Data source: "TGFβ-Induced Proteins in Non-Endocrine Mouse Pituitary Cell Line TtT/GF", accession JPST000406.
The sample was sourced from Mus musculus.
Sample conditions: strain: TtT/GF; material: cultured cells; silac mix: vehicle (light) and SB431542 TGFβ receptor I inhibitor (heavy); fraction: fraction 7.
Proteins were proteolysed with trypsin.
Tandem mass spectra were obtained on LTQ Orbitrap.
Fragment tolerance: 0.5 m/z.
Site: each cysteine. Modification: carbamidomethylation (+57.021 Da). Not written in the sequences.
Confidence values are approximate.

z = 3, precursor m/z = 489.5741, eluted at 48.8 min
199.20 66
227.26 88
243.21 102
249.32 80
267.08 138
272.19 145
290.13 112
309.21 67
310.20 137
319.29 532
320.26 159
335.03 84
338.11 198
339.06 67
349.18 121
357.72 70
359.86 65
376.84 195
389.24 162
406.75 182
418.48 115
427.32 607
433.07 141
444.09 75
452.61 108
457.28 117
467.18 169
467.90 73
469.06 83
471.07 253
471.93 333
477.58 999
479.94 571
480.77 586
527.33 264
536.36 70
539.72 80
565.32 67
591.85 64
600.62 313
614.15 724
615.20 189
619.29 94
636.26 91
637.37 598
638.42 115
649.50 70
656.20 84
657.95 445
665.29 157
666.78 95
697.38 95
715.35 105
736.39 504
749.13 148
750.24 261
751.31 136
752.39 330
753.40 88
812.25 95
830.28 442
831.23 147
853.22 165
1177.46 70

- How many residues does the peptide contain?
  A total of 12 residues.

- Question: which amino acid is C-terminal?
  Lysine, symbol K.

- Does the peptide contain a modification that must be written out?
  Yes, report a heavy SILAC label on K12.

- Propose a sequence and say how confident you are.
  HEAFETDFTVHK[Label:13C(6)], almost certain

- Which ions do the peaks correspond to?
  b5 614.15, y7^2 427.32, y5 637.37, y5^2 319.29, b11^2 657.95, b7 830.28, y6 752.39, y10^2 600.62, b3 338.11, y6^2 376.84, b5 13C 615.20, b7-H2O^2 406.75, b4-H2O 467.18, y3 389.24, y11^2 665.29, b7 13C 831.23, y2-H2O 272.19, b2 267.08, b6-H2O^2 349.18, y5 13C 638.42, y2 290.13, b6 715.35, b4^2 243.21, b7-H2O 812.25, y5-H2O 619.29, y6 13C 753.40, b9^2 539.72, y11^3 444.09, b10 1177.46, y9^2 565.32, y10-H2O^2 591.85

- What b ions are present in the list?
  b2, b3, b4, b5, b6, b7, b9, b10 and b11.

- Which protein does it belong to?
  Spectrin alpha chain, non-erythrocytic 1 (Sptan1, P16546), residues 1912 to 1923.

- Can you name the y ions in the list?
  y2, y3, y5, y6, y7, y9, y10 and y11.